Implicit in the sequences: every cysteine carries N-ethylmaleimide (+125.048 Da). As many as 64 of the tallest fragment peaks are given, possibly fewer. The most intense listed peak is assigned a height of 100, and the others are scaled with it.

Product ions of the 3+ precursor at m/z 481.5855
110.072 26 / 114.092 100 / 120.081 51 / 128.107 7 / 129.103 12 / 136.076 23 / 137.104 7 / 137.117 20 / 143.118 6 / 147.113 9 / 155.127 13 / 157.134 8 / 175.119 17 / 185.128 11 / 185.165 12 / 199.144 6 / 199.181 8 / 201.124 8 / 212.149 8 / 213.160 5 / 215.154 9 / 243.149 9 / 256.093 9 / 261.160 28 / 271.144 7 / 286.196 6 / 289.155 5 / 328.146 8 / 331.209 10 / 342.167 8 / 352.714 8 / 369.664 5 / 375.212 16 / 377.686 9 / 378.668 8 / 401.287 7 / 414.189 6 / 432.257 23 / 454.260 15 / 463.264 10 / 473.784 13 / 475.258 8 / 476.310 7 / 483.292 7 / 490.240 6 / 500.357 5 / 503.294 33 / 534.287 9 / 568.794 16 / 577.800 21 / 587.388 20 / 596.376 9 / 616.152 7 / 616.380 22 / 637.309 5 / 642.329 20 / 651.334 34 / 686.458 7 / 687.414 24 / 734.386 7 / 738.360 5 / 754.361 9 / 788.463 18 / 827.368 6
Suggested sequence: [Acetyl]-VFNDHTALATGVR
Confidence in the match: 80%
Other contenders: something unlisted, 20%
Precursor neutral mass: 1441.735 Da
Fragment matches:
110.072,H immonium
114.092,a1
120.081,F immonium
157.134,int(AL-CO)
175.119,y1
185.128,int(AL)
261.160,a2
271.144,b2-H2O
289.155,b2
328.146,b5 2+
331.209,y3
369.664,b6-H2O 2+
378.668,b6 2+
414.189,b7 2+
432.257,y4
454.260,y9-H2O 2+
463.264,y9 2+
503.294,y5
568.794,y11-H2O 2+
577.800,y11 2+
616.380,y6
642.329,y12-H2O 2+
651.334,y12 2+
687.414,y7
788.463,y8
827.368,b7

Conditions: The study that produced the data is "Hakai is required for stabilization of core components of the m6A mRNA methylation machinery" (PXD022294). In terms of species, the sample is from Drosophila melanogaster. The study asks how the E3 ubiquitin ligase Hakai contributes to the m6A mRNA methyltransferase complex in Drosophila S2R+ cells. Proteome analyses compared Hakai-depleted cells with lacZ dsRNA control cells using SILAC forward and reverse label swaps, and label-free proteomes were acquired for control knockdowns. Sample details: strain: S2R+; material: cells; silac mix: Hakai knockdown (heavy) vs lacZ control knockdown (light), forward. Digested with trypsin. Fragmentation by HCD; spectra measured on Q Exactive Plus.